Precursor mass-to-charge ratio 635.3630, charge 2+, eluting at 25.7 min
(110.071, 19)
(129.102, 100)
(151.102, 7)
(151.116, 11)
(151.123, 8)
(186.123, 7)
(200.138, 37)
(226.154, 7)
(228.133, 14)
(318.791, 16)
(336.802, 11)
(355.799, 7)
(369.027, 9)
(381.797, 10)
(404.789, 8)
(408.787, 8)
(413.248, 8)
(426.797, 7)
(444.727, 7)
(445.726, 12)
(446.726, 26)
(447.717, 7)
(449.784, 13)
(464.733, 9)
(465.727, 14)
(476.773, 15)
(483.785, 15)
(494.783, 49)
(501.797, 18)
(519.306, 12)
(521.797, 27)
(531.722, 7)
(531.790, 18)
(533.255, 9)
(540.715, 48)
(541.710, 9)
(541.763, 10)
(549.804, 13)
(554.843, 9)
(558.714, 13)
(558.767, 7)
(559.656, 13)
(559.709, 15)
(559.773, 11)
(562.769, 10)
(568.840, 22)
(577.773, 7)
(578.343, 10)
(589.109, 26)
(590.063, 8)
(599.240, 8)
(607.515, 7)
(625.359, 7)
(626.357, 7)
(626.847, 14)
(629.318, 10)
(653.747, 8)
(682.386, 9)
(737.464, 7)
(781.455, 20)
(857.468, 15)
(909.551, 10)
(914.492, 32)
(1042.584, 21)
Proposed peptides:
1. NLKGPKVKGDVD (0.99)
Modifications: none | Elemental formula: C55H96N16O18 | Monoisotopic mass: 1268.7089 Da | Explained intensity: 25% | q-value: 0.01 | Organism: Homo sapiens | Residues whose order the peaks leave open: P5-V7, K8-D10
Ion assignments:
200.138	a2+
228.133	b2+
413.248	b4+
519.306	b10++
521.797	y10++
533.255	y5+
568.840	b11++
578.343	y11++
625.359	internal PKVKGD
626.357	p-H2O++
626.847	p-NH3++
737.464	b7+
857.468	y8+
914.492	y9+
1042.584	y10+

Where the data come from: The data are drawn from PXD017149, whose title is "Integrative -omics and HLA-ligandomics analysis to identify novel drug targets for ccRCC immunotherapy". Origin (species): Homo sapiens. Sample conditions: material: tumor tissue; clinical group: clear cell renal cell carcinoma; extract: HLA class II peptides (Tü39 and L243 immunoprecipitation). Enzyme: none (no digestion step). Acquired on LTQ Orbitrap with HCD.